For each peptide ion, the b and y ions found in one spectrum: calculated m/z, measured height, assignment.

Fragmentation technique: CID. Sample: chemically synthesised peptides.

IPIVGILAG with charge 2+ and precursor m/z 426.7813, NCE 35
MZ 706.486 INT 100 (b_7)
MZ 593.402 INT 55 (b_6)
MZ 777.523 INT 27 (b_8)
MZ 260.160 INT 26 (y_3)
MZ 147.076 INT 17 (y_2)
MZ 529.334 INT 13 (y_6)
MZ 324.228 INT 7 (b_3)
MZ 373.245 INT 5 (y_4)
MZ 211.144 INT 5 (b_2)
MZ 480.318 INT 3 (b_5)
MZ 423.297 INT 1 (b_4)
MZ 642.419 INT 1 (y_7)
MZ 739.471 INT 1 (y_8)

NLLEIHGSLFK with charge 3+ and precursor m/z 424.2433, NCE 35
MZ 522.298 INT 100 (y_9(2+))
MZ 228.134 INT 21 (b_2)
MZ 578.840 INT 10 (y_10(2+))
MZ 465.756 INT 9 (y_8(2+))
MZ 401.235 INT 8 (y_7(2+))
MZ 407.265 INT 5 (y_3)
MZ 341.218 INT 3 (b_3)
MZ 344.692 INT 2 (y_6(2+))
MZ 551.319 INT 2 (y_5)
MZ 489.274 INT 2 (b_9(2+))
MZ 470.261 INT 1 (b_4)
MZ 276.163 INT 1 (y_5(2+))
MZ 147.113 INT 1 (y_1)
MZ 688.378 INT 1 (y_6)
MZ 294.181 INT 1 (y_2)
MZ 494.297 INT 1 (y_4)
MZ 204.136 INT 1 (y_3(2+))
MZ 977.541 INT 1 (b_9)
MZ 864.457 INT 1 (b_8)
MZ 930.504 INT 1 (y_8)
MZ 720.404 INT 1 (b_6)

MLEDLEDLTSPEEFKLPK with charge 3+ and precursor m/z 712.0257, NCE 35
MZ 945.473 INT 100 (y_16(2+))
MZ 945.956 INT 100 (b_16(2+))
MZ 1002.015 INT 25 (y_17(2+))
MZ 880.951 INT 21 (y_15(2+))
MZ 766.896 INT 11 (y_13(2+))
MZ 823.438 INT 7 (y_14(2+))
MZ 702.374 INT 4 (y_12(2+))
MZ 245.132 INT 4 (b_2)
MZ 537.795 INT 3 (y_9(2+))
MZ 494.279 INT 2 (y_8(2+))
MZ 644.861 INT 2 (y_11(2+))
MZ 987.551 INT 2 (y_8)
MZ 602.285 INT 1 (b_5)
MZ 489.201 INT 1 (b_4)
MZ 374.174 INT 1 (b_3)
MZ 588.319 INT 1 (y_10(2+))
MZ 244.166 INT 1 (y_2)
MZ 846.355 INT 1 (b_7)
MZ 1074.583 INT 1 (y_9)
MZ 1175.631 INT 1 (y_10)
MZ 959.439 INT 1 (b_8)
MZ 731.328 INT 1 (b_6)
MZ 632.413 INT 1 (y_5)
MZ 357.250 INT 1 (y_3)
MZ 1060.487 INT 1 (b_9)
MZ 761.456 INT 1 (y_6)
MZ 1288.715 INT 1 (y_11)
MZ 485.345 INT 1 (y_4)
MZ 994.482 INT 1 (b_17(2+))
MZ 890.498 INT 1 (y_7)
MZ 1147.519 INT 1 (b_10)
MZ 243.176 INT 1 (y_4(2+))
MZ 1403.742 INT 1 (y_12)
MZ 889.414 INT 1 (b_15(2+))
MZ 1502.657 INT 1 (b_13)
MZ 316.710 INT 1 (y_5(2+))
MZ 381.231 INT 1 (y_6(2+))
MZ 1760.895 INT 1 (y_15)
MZ 1373.614 INT 1 (b_12)
MZ 1649.725 INT 1 (b_14)

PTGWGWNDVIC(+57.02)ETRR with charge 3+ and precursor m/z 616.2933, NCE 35
MZ 824.886 INT 100 (y_13(2+))
MZ 875.410 INT 48 (y_14(2+))
MZ 703.336 INT 43 (y_11(2+))
MZ 796.375 INT 16 (y_12(2+))
MZ 674.825 INT 10 (y_10(2+))
MZ 467.250 INT 10 (y_7(2+))
MZ 581.785 INT 5 (y_9(2+))
MZ 199.108 INT 4 (b_2)
MZ 442.208 INT 3 (b_4)
MZ 914.379 INT 2 (b_8)
MZ 524.764 INT 2 (y_8(2+))
MZ 685.309 INT 2 (b_6)
MZ 256.129 INT 1 (b_3)
MZ 933.493 INT 1 (y_7)
MZ 499.230 INT 1 (b_5)
MZ 561.310 INT 1 (y_4)
MZ 799.352 INT 1 (b_7)
MZ 432.268 INT 1 (y_3)
MZ 836.880 INT 1 (b_14(2+))
MZ 417.716 INT 1 (y_6(2+))
MZ 216.638 INT 1 (y_3(2+))
MZ 361.174 INT 1 (y_5(2+))
MZ 721.341 INT 1 (y_5)
MZ 1013.448 INT 1 (b_9)
MZ 331.220 INT 1 (y_2)
MZ 175.119 INT 1 (y_1)
MZ 834.425 INT 1 (y_6)
MZ 1048.520 INT 1 (y_8)
MZ 281.159 INT 1 (y_4(2+))
MZ 1126.532 INT 1 (b_10)
MZ 1415.605 INT 1 (b_12)
MZ 1286.562 INT 1 (b_11)
MZ 1162.563 INT 1 (y_9)
MZ 1516.653 INT 1 (b_13)

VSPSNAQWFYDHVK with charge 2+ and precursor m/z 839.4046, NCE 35
MZ 746.354 INT 100 (y_12(2+))
MZ 808.399 INT 11 (y_6)
MZ 994.478 INT 11 (y_7)
MZ 789.870 INT 10 (y_13(2+))
MZ 1122.537 INT 5 (y_8)
MZ 661.330 INT 4 (y_5)
MZ 498.267 INT 4 (y_4)
MZ 1193.574 INT 4 (y_9)
MZ 383.240 INT 3 (y_3)
MZ 684.331 INT 2 (b_7)
MZ 1531.696 INT 2 (b_13)
MZ 654.312 INT 1 (y_10(2+))
MZ 766.352 INT 1 (b_13(2+))
MZ 1491.702 INT 1 (y_12)
MZ 870.410 INT 1 (b_8)
MZ 1017.479 INT 1 (b_9)
MZ 1307.617 INT 1 (y_10)
MZ 1180.542 INT 1 (b_10)
MZ 1295.569 INT 1 (b_11)
MZ 1394.649 INT 1 (y_11)
MZ 556.273 INT 1 (b_6)
MZ 1432.628 INT 1 (b_12)
MZ 697.828 INT 1 (y_11(2+))
MZ 716.818 INT 1 (b_12(2+))
MZ 371.193 INT 1 (b_4)
MZ 597.291 INT 1 (y_9(2+))
MZ 485.235 INT 1 (b_5)
MZ 246.181 INT 1 (y_2)
MZ 284.160 INT 1 (b_3)
MZ 1578.734 INT 1 (y_13)

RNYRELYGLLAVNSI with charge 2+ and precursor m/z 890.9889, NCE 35
MZ 825.442 INT 100 (b_14(2+))
MZ 781.926 INT 68 (b_13(2+))
MZ 675.370 INT 37 (b_11(2+))
MZ 724.904 INT 33 (b_12(2+))
MZ 639.851 INT 31 (b_10(2+))
MZ 590.316 INT 16 (b_4)
MZ 583.309 INT 13 (b_9(2+))
MZ 1510.826 INT 8 (y_13)
MZ 1624.869 INT 8 (y_14)
MZ 526.767 INT 7 (b_8(2+))
MZ 832.442 INT 7 (b_6)
MZ 719.358 INT 6 (b_5)
MZ 995.506 INT 6 (b_7)
MZ 616.366 INT 5 (y_6)
MZ 674.385 INT 4 (y_12(2+))
MZ 1165.611 INT 4 (b_9)
MZ 1347.763 INT 4 (y_12)
MZ 503.282 INT 4 (y_5)
MZ 1052.527 INT 3 (b_8)
MZ 755.917 INT 3 (y_13(2+))
MZ 498.257 INT 3 (b_7(2+))
MZ 786.472 INT 3 (y_8)
MZ 729.451 INT 3 (y_7)
MZ 434.215 INT 3 (b_3)
MZ 812.938 INT 3 (y_14(2+))
MZ 949.535 INT 2 (y_9)
MZ 1278.695 INT 2 (b_10)
MZ 271.151 INT 2 (b_2)
MZ 1448.801 INT 2 (b_12)
MZ 1191.662 INT 2 (y_11)
MZ 333.177 INT 2 (y_3)
MZ 1062.619 INT 2 (y_10)
MZ 432.245 INT 1 (y_4)
MZ 1349.732 INT 1 (b_11)
MZ 1562.844 INT 1 (b_13)

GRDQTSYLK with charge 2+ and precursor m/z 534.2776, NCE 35
MZ 921.442 INT 100 (b_8)
MZ 808.358 INT 76 (b_7)
MZ 260.197 INT 21 (y_2)
MZ 645.295 INT 18 (b_6)
MZ 329.157 INT 13 (b_3)
MZ 739.398 INT 11 (y_6)
MZ 510.292 INT 11 (y_4)
MZ 505.767 INT 10 (y_8(2+))
MZ 423.260 INT 10 (y_3)
MZ 461.225 INT 10 (b_8(2+))
MZ 854.425 INT 9 (y_7)
MZ 457.215 INT 8 (b_4)
MZ 558.263 INT 7 (b_5)
MZ 611.340 INT 6 (y_5)
MZ 427.716 INT 6 (y_7(2+))
MZ 404.683 INT 3 (b_7(2+))
MZ 214.130 INT 2 (b_2)
MZ 306.174 INT 1 (y_5(2+))
MZ 229.111 INT 1 (b_4(2+))
MZ 370.203 INT 1 (y_6(2+))
MZ 323.151 INT 1 (b_6(2+))